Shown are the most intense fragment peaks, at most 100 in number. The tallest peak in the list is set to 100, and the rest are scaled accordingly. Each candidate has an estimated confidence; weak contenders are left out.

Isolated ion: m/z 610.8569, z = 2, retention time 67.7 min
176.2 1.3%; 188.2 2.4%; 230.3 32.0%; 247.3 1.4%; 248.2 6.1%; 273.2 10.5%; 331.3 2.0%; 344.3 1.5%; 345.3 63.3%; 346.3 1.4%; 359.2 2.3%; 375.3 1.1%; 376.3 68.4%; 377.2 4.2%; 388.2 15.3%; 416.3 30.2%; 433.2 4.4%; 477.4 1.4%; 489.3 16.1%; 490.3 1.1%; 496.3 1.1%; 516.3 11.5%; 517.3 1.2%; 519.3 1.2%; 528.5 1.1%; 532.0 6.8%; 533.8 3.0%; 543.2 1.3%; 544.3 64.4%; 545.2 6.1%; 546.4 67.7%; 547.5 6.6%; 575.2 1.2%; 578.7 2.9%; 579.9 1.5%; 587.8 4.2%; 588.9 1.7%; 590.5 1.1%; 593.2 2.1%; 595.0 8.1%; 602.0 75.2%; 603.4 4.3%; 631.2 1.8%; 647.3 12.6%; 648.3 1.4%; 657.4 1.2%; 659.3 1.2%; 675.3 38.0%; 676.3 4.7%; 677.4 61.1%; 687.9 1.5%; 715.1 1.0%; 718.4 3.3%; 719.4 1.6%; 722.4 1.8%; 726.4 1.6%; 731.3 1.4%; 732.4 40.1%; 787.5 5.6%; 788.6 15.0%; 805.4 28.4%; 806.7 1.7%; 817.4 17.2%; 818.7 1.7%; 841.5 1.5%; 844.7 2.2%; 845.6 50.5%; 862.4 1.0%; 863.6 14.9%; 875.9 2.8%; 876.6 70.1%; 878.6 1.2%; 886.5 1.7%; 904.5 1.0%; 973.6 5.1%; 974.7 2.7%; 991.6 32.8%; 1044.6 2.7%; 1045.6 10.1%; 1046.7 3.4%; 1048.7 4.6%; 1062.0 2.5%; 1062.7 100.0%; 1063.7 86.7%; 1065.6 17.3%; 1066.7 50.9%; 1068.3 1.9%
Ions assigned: b(1) 345.3, y(1)-NH3 359.2, y(1) 376.3, y(1) M+1 377.2, a(2) 388.2, b(2) 416.3, y(2) 489.3, y(2) M+1 490.3, a(3) 516.3, b(3) 544.3, b(3) M+1 545.2, y(3) 546.4, y(3) M+1 547.5, prec-H2O++ 602.0, a(4) 647.3, b(4) 675.3, b(4) M+1 676.3, y(4) 677.4, b(5) 732.4, y(5)-H2O 787.5, y(5)-NH3 788.6, y(5) 805.4, a(6) 817.4, b(6) 845.6, y(6) 876.6
Suggested sequence: (tmt)-DAQMGIK(tmt), firm
Monoisotopic mass: 1219.7000 Da
Neutral mass: 1219.699 Da

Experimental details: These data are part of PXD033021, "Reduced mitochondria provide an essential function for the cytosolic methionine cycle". Organism of origin: Paratrimastix pyriformis. Experimental condition: material: cells; tmt channels: differential centrifugation subcellular fractions (LOPIT). Peptides were produced with trypsin as the protease. Instrument used: Orbitrap Fusion. Fragmentation used: CID. MS2 resolution: low (0.5 m/z tolerance).